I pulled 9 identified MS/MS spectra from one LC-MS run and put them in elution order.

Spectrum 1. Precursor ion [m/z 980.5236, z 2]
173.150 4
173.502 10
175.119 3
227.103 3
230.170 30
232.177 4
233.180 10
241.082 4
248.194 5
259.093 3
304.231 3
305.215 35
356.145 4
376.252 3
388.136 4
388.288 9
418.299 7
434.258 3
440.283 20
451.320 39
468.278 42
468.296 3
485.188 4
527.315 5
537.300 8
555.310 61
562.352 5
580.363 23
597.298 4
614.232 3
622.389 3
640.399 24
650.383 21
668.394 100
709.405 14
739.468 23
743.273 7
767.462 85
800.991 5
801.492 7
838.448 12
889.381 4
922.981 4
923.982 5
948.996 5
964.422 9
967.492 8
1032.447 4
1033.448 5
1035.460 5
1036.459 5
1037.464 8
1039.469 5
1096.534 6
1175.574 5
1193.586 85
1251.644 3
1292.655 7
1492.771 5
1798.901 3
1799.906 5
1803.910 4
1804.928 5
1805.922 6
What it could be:
* [+304.2071]-YSLVPEEEEEK[+304.2071] - high
Formula: C75[13C]14H140N14[15N]4O30; Theoretical neutral mass: 1959.0334 Da; Species: Rattus norvegicus; Measured neutral mass: 1959.033 Da; Order not shown by the fragments: none
Matched peaks:
451.320,y1
580.363,y2
709.405,y3
838.448,y4
967.492,y5
1096.534,y6
1193.586,y7
597.298,y7 2+
1292.655,y8
1492.771,y10
468.278,b1
555.310,b2
668.394,b3
767.462,b4
1251.644,b8
562.352,y2-H2O
1175.574,y7-H2O
537.300,b2-H2O
650.383,b3-H2O
440.283,a1
527.315,a2
640.399,a3
739.468,a4
227.103,int(PE)
241.082,int(EE-H2O)
259.093,int(EE)
356.145,int(PEE)
388.136,int(EEE)
485.188,int(PEEE)
614.232,int(PEEEE)
743.273,int(PEEEEE)
305.215,whole tag

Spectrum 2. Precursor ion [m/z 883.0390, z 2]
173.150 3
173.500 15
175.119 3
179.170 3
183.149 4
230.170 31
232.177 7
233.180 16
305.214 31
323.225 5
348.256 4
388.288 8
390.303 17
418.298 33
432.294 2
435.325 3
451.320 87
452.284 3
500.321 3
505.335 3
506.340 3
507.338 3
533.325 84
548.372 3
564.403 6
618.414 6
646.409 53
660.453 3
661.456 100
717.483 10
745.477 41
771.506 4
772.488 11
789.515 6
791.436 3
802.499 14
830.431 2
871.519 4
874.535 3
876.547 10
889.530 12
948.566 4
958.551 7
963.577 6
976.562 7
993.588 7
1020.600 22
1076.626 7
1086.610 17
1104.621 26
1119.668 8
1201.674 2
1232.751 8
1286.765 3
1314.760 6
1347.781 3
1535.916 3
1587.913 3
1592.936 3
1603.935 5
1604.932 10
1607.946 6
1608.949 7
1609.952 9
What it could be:
* [+304.2071]-LDLVGSSQPIK[+304.2071] - high
Formula: C67[13C]14H139N15[15N]4O23; Theoretical neutral mass: 1764.0642 Da; Measured neutral mass: 1764.063 Da; Order not shown by the fragments: none
Matched peaks:
451.320,y1
564.403,y2
661.456,y3
789.515,y4
876.547,y5
963.577,y6
1020.600,y7
1119.668,y8
1232.751,y9
1347.781,y10
418.298,b1
533.325,b2
646.409,b3
745.477,b4
802.499,b5
889.530,b6
976.562,b7
1104.621,b8
1201.674,b9
1314.760,b10
771.506,y4-H2O
772.488,y4-NH3
871.519,b6-H2O
958.551,b7-H2O
1086.610,b8-H2O
390.303,a1
505.335,a2
618.414,a3
717.483,a4
948.566,a7
1076.626,a8
1286.765,a10
305.214,whole tag

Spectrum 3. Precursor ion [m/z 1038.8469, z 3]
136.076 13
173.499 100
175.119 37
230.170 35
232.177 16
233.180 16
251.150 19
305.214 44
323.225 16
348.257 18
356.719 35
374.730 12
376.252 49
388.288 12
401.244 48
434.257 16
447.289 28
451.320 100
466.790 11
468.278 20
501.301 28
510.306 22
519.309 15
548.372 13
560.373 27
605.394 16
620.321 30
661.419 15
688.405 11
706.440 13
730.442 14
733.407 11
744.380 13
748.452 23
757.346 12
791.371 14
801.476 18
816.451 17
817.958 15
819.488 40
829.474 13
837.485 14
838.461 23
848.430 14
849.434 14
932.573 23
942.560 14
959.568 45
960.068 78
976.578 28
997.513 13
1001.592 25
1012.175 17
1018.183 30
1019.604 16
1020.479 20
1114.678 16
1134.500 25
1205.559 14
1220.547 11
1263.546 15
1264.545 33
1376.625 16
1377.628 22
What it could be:
* [+304.2071]-AALTSALSIQNYHLEC[+57.0215]TETQAWM[+15.9949]R - fairly high
Formula: C128[13C]7H213N35[15N]2O43S2; Theoretical neutral mass: 3113.5235 Da; Species: Rattus norvegicus; Measured neutral mass: 3113.519 Da; Order not shown by the fragments: I9-M23
Matched peaks:
175.119,y1
376.252,b1
447.289,b2
560.373,b3
661.419,b4
748.452,b5
819.488,b6
932.573,b7
1019.604,b8
744.380,y6-CH4SO
1134.500,y9-CH4SO
1263.546,y10-CH4SO
1376.625,y11-CH4SO
730.442,b5-H2O
801.476,b6-H2O
1001.592,b8-H2O
1114.678,b9-H2O
348.257,a1
136.076,Y immonium
305.214,whole tag
1377.628,y11-CH4SO iso1

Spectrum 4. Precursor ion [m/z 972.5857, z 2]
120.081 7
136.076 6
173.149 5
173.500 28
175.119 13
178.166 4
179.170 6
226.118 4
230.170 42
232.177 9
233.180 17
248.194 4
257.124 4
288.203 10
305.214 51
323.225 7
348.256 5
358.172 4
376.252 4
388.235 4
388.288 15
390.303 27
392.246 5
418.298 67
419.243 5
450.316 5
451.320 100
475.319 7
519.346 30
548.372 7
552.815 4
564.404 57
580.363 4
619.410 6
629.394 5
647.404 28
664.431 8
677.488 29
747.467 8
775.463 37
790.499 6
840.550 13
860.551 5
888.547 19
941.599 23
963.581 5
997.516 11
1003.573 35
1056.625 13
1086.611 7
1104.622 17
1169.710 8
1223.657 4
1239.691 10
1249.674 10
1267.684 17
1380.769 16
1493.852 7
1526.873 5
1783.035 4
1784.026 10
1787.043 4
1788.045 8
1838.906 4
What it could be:
* [+304.2071]-LTQQLDTYILK[+304.2071] - high
Formula: C77[13C]14H152N16[15N]4O25; Theoretical neutral mass: 1943.1589 Da; Species: Rattus norvegicus; Measured neutral mass: 1943.157 Da; Order not shown by the fragments: none
Matched peaks:
451.320,y1
564.404,y2
677.488,y3
840.550,y4
941.599,y5
1056.625,y6
1169.710,y7
1526.873,y10
418.298,b1
519.346,b2
647.404,b3
775.463,b4
888.547,b5
1003.573,b6
1104.622,b7
1267.684,b8
1380.769,b9
1493.852,b10
629.394,b3-H2O
1086.611,b7-H2O
1249.674,b8-H2O
390.303,a1
619.410,a3
747.467,a4
860.551,a5
1239.691,a8
963.581,precursor-H2O 2+
257.124,int(QQ)
358.172,int(TQQ)
136.076,Y immonium
305.214,whole tag

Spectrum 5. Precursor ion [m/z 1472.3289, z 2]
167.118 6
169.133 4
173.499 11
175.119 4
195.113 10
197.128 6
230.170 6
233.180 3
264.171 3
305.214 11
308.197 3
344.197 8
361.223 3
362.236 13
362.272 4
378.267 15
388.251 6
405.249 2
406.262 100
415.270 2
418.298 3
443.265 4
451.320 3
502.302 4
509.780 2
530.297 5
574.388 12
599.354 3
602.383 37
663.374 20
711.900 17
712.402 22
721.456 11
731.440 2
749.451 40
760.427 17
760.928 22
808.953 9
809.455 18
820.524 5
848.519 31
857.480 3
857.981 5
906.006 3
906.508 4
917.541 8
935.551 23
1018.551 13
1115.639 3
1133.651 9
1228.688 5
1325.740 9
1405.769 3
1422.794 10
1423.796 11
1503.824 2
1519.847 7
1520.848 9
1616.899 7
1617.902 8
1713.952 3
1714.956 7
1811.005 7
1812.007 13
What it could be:
* [+304.2071]-TPVFVSPTPPPPPPPLPSALSTSSLR - high
Formula: C131[13C]7H220N30[15N]2O38; Theoretical neutral mass: 2942.6442 Da; Species: Rattus norvegicus; Measured neutral mass: 2942.643 Da; Order not shown by the fragments: P2-V3, P7-T8, P15-L16, P17-L25
Matched peaks:
175.119,y1
1018.551,y10
1228.688,y12
1325.740,y13
663.374,y13 2+
1422.794,y14
711.900,y14 2+
1519.847,y15
760.427,y15 2+
1616.899,y16
808.953,y16 2+
1713.952,y17
857.480,y17 2+
1811.005,y18
906.006,y18 2+
406.262,b1
602.383,b3
749.451,b4
848.519,b5
935.551,b6
1133.651,b8
1405.769,y14-NH3
731.440,b4-H2O
917.541,b6-H2O
1115.639,b8-H2O
378.267,a1
574.388,a3
721.456,a4
820.524,a5
167.118,int(PP-CO)
169.133,int(PV-CO)
195.113,int(PP)
197.128,int(PV)
308.197,int(PPL)
344.197,int(PVF)
405.249,int(PPPL)
443.265,int(PVFV)
502.302,int(PPPPL)
530.297,int(PVFVS)
599.354,int(PPPPPL)
305.214,whole tag
712.402,y14 2+ iso1
760.928,y15 2+ iso1
857.981,y17 2+ iso1
906.508,y18 2+ iso1
1423.796,y14 iso1
1520.848,y15 iso1
1617.902,y16 iso1
1812.007,y18 iso1

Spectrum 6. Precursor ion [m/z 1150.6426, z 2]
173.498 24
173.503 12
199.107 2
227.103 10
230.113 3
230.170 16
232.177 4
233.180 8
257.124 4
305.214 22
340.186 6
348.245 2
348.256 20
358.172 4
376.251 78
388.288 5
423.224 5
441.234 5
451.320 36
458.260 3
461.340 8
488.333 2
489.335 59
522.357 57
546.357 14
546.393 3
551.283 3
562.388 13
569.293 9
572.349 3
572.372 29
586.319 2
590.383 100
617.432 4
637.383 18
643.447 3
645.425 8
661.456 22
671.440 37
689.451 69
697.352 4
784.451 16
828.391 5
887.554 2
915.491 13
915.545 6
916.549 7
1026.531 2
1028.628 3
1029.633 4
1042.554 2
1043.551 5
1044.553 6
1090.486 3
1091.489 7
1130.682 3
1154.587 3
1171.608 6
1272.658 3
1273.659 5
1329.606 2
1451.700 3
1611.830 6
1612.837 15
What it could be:
* [+304.2071]-ALTVPELTQQMFDAK[+304.2071] - high
Formula: C91[13C]14H172N20[15N]4O30S; Theoretical neutral mass: 2299.2743 Da; Measured neutral mass: 2299.271 Da; Order not shown by the fragments: P5-E6
Matched peaks:
451.320,y1
522.357,y2
637.383,y3
784.451,y4
915.491,y5
1043.551,y6
1171.608,y7
1272.658,y8
1611.830,y11
376.251,b1
489.335,b2
590.383,b3
689.451,b4
915.545,b6
1028.628,b7
1026.531,y6-NH3
1154.587,y7-NH3
572.372,b3-H2O
671.440,b4-H2O
348.256,a1
461.340,a2
562.388,a3
661.456,a4
887.554,a6
199.107,int(PE-CO)
227.103,int(PE)
230.113,int(TQ)
257.124,int(QQ)
340.186,int(PEL)
358.172,int(TQQ)
441.234,int(PELT)
569.293,int(PELTQ)
697.352,int(PELTQQ)
305.214,whole tag
916.549,b6 iso1
1044.553,y6 iso1
1273.659,y8 iso1

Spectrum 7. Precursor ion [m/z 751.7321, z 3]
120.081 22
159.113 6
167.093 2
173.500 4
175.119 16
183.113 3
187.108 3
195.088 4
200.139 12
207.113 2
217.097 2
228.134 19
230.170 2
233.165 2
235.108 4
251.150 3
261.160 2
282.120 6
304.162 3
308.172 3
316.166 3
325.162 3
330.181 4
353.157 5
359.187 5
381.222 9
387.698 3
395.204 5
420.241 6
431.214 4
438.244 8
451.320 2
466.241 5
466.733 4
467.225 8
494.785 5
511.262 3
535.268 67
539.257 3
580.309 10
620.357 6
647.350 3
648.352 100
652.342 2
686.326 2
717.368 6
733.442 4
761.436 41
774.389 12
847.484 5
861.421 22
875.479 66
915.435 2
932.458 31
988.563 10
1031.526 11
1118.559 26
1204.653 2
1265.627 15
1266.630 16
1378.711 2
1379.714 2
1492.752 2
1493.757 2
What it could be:
* [+304.2071]-DDIINIFSVASGHLYER - high
Formula: C95[13C]7H158N24[15N]2O31; Theoretical neutral mass: 2252.1762 Da; Measured neutral mass: 2252.174 Da; Order not shown by the fragments: none
Matched peaks:
175.119,y1
304.162,y2
467.225,y3
580.309,y4
717.368,y5
359.187,y5 2+
774.389,y6
387.698,y6 2+
861.421,y7
431.214,y7 2+
932.458,y8
466.733,y8 2+
1031.526,y9
1118.559,y10
1265.627,y11
1378.711,y12
1492.752,y13
420.241,b1
535.268,b2
648.352,b3
761.436,b4
875.479,b5
988.563,b6
915.435,y8-NH3
1204.653,b8-H2O
620.357,a3
733.442,a4
847.484,a5
159.113,int(SV-CO)
167.093,int(GH-CO)
187.108,int(SV)
195.088,int(GH)
200.139,int(IN-CO)
207.113,int(FS-CO)
217.097,int(FS-H2O)
228.134,int(IN)
233.165,int(IF-CO)
235.108,int(FS)
251.150,int(HL)
261.160,int(IF)
282.120,int(SGH)
308.172,int(GHL)
353.157,int(ASGH)
395.204,int(SGHL)
120.081,F immonium
1266.630,y11 iso1
1379.714,y12 iso1
1493.757,y13 iso1

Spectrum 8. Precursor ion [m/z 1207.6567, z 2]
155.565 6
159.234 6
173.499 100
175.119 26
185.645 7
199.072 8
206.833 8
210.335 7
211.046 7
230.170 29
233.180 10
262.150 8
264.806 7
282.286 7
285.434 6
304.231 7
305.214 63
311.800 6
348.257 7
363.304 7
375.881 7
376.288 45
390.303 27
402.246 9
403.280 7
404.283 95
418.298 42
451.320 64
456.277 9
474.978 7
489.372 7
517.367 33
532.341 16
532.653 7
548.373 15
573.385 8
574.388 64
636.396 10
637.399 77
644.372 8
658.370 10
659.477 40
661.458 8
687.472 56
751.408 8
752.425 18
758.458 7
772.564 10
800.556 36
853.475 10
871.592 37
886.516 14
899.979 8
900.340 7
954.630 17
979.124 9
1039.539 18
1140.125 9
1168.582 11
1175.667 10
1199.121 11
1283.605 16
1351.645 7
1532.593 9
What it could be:
* [+304.2071]-VLGILAM[+15.9949]IDEGETDWK[+304.2071] - high
Formula: C96[13C]14H178N20[15N]4O33S; Theoretical neutral mass: 2413.3060 Da; Species: Rattus norvegicus; Measured neutral mass: 2413.299 Da; Order not shown by the fragments: M7-I8, G11-E12
Matched peaks:
451.320,y1
637.399,y2
752.425,y3
853.475,y4
1039.539,y6
1168.582,y7
1283.605,y8
404.283,b1
517.367,b2
574.388,b3
687.472,b4
800.556,b5
871.592,b6
954.630,b7-CH4SO
376.288,a1
489.372,a2
659.477,a4
772.564,a5
1175.667,precursor-CH4SO 2+
305.214,whole tag

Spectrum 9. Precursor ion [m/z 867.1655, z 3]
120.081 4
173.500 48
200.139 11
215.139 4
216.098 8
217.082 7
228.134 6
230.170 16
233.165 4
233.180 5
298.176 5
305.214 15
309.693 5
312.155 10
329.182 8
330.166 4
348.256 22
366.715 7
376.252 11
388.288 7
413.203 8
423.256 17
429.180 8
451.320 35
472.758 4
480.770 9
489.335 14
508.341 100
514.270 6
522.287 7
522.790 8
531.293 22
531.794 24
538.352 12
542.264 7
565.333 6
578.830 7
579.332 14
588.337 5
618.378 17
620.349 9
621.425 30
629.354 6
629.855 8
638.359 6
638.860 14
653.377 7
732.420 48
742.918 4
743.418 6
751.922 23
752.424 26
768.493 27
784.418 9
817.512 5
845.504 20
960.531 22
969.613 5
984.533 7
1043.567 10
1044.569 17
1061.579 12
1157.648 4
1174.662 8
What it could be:
* [+304.2071]-AIENIDTLTNLESLFLGK[+304.2071] - high
Formula: C105[13C]14H197N23[15N]4O36; Theoretical neutral mass: 2598.4766 Da; Measured neutral mass: 2598.475 Da; Order not shown by the fragments: T9-L14
Matched peaks:
451.320,y1
508.341,y2
621.425,y3
768.493,y4
376.252,b1
489.335,b2
618.378,b3
732.420,b4
845.504,b5
960.531,b6
1061.579,b7
1174.662,b8
1043.567,b7-H2O
348.256,a1
817.512,a5
200.139,int(NI-CO)
215.139,int(TL)
216.098,int(TN)
217.082,int(DT)
228.134,int(NI)
312.155,int(IDT-H2O)
329.182,int(LTN)
330.166,int(IDT)
120.081,F immonium
305.214,whole tag

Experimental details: The biological material was derived from Rattus norvegicus. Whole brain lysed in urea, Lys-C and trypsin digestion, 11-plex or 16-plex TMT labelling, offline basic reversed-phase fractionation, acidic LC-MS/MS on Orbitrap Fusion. The sample: material: whole brain. The proteins had been digested by trypsin. For these measurements the instrument was Orbitrap Fusion and fragmentation was done by HCD.